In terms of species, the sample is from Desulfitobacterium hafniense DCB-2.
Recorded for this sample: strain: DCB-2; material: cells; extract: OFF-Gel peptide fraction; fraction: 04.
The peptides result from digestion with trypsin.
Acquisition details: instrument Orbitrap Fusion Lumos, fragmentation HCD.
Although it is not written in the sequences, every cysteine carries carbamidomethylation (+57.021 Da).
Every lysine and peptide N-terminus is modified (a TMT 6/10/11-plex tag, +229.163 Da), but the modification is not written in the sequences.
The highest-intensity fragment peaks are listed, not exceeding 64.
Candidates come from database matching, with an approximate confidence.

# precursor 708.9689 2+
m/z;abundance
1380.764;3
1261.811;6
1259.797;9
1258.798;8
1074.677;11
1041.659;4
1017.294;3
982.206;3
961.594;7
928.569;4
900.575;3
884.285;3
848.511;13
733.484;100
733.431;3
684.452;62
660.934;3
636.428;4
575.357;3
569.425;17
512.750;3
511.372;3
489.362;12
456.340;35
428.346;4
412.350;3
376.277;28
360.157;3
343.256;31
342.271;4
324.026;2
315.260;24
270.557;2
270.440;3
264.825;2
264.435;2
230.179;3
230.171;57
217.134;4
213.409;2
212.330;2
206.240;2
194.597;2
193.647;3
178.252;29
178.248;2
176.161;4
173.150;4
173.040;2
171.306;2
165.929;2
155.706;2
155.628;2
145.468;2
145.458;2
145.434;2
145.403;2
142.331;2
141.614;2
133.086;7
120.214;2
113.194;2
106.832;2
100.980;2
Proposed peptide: ILIDPFLK [0.99]
Modifications: only the fixed ones
Mass error: +5.3 ppm
Share of listed intensity explained: 72%
Cleavages seen: 7 of 7
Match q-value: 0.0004
Species: Desulfitobacterium hafniense
Annotation: {"733.484": "y4", "684.452": "b4", "230.171": "cleaved tag", "456.340": "b2", "343.256": "b1", "376.277": "y1", "315.260": "a1", "569.425": "b3", "848.511": "y5", "489.362": "y2", "1074.677": "y7", "961.594": "y6", "428.346": "a2", "928.569": "b6", "636.428": "y3", "1041.659": "b7", "900.575": "a6", "360.157": "internal DPF"}